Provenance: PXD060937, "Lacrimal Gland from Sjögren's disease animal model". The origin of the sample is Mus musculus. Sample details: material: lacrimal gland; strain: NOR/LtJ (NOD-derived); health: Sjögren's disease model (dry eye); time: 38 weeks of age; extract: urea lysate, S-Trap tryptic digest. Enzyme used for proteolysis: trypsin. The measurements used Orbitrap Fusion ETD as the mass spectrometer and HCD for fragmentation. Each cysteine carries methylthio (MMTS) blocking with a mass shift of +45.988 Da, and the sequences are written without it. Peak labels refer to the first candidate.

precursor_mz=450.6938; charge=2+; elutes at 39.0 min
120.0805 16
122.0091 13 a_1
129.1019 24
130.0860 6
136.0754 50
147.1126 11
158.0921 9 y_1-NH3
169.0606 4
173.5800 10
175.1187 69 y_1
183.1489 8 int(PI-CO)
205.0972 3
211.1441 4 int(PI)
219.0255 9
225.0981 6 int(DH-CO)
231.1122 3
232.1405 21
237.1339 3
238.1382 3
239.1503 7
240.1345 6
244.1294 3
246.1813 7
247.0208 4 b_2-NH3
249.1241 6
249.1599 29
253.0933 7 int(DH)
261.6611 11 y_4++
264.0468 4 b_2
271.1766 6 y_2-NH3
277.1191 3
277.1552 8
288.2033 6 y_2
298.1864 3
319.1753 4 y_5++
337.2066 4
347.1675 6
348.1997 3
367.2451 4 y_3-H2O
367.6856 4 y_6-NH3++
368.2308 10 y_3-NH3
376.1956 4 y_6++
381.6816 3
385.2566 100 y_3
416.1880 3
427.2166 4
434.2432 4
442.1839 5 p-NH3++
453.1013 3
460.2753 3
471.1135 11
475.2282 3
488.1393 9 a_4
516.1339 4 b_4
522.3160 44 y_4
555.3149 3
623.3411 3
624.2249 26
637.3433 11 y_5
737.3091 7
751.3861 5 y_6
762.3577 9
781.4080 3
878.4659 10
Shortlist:
* CNDHPIR, 99%
Mods: only the fixed ones; Error: -1.3 ppm; Explained intensity: 51%; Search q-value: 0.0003; Species: Mus musculus; Observed mass: 899.373 Da